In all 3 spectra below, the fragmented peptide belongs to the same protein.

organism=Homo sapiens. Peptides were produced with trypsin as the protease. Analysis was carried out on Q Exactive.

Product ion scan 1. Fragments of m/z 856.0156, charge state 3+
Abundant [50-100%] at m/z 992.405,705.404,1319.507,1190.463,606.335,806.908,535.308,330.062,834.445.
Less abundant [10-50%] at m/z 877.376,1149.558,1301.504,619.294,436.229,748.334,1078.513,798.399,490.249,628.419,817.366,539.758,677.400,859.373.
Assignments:
436.23  b4
490.25  y4
539.76  b10++
606.34  b6
619.29  y5
705.40  b7
748.33  y6
834.45  b8
859.37  y7-H2O
877.38  y7
992.41  y8
1078.51  b10
1149.56  b11
1190.46  y10-H3PO4
1319.51  y11-H3PO4
Leading candidate: GQHLVAVEEDAES[+79.9663]EDEEEEDVK, 99%

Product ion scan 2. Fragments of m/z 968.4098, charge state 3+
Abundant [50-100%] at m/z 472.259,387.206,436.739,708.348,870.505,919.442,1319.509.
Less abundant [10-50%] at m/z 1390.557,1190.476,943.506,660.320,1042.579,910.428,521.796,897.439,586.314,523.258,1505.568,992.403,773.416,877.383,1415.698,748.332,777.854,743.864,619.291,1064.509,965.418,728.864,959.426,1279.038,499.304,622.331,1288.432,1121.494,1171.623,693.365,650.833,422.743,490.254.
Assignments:
387.21  b7++
436.74  b8++
472.26  b9++
490.25  y4
521.80  b10++
523.26  b5
586.31  b11++
619.29  y5
650.83  b12++
660.32  b6
708.35  b13++
743.86  b14++
748.33  y6
773.42  b7
877.38  y7
943.51  b9
992.40  y8
1042.58  b10
1171.62  b11
1190.48  y10-H3PO4
1288.43  y10
1319.51  y11-H3PO4
1390.56  y12-H3PO4
1415.70  b13
1505.57  y13-H3PO4
Leading candidate: HISGQHLVAVEEDAES[+79.9663]EDEEEEDVK, 99%

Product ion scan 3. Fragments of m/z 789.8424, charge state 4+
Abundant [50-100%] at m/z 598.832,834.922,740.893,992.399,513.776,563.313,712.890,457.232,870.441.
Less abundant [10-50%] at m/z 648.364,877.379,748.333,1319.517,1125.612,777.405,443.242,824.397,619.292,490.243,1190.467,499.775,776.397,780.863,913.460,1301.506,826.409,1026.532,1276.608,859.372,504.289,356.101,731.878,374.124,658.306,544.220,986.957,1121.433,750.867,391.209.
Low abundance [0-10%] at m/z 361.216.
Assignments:
391.21  b4
457.23  b9++
490.24  y4
504.29  b5
513.78  b10++
563.31  b11++
598.83  b12++
619.29  y5
648.36  b13++
712.89  b14++
748.33  y6
776.40  b8
777.41  b15++
826.41  b16-NH3++
834.92  b16++
859.37  y7-H2O
870.44  b17++
877.38  y7
913.46  b9
992.40  y8
1026.53  b10
1121.43  y9
1125.61  b11
1190.47  y10-H3PO4
1319.52  y11-H3PO4
Leading candidate: GPVHISGQHLVAVEEDAES[+79.9663]EDEEEEDVK, 99%

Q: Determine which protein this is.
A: Nucleophosmin (NPM1, P06748).

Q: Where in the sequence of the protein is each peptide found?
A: GPVHISGQHLVAVEEDAESEDEEEEDVK (107-134), HISGQHLVAVEEDAESEDEEEEDVK (110-134), GQHLVAVEEDAESEDEEEEDVK (113-134).

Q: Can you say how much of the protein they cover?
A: A total of 28 of 294 residues (10%).